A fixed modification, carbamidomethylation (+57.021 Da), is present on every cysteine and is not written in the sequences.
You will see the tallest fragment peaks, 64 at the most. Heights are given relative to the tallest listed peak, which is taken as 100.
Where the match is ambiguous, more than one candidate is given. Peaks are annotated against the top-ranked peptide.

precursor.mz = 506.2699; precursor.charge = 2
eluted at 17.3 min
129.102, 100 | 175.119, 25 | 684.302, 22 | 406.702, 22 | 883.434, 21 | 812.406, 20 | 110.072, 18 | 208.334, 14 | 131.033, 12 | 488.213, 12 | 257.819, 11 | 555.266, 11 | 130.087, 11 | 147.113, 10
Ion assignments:
mz,ion
110.072,Imm-H
175.119,y1
406.702,y6^2+
555.266,y4
684.302,y5
812.406,y6
883.434,y7
Best candidate: KAKEHNER
Confidence: very strong, 99%
Calculated monoisotopic mass: 1010.5257 Da
Intensity explained: 45%
Cleavages seen: 5 of 7
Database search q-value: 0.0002
Protein: Peptidyl-prolyl cis-trans isomerase FKBP5 (FKBP5, Q13451)
Measured neutral mass: 1010.525 Da
Order not fixed by the main ion series: H5-E7

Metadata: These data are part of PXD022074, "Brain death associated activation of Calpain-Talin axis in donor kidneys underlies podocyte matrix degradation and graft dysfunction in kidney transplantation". The sample derives from Homo sapiens. Conditions of this sample: run type: fraction series; material: kidney cortex biopsy, pooled; fraction: gel slice 13. The enzyme used for digestion was trypsin. The instrument used was Q Exactive HF.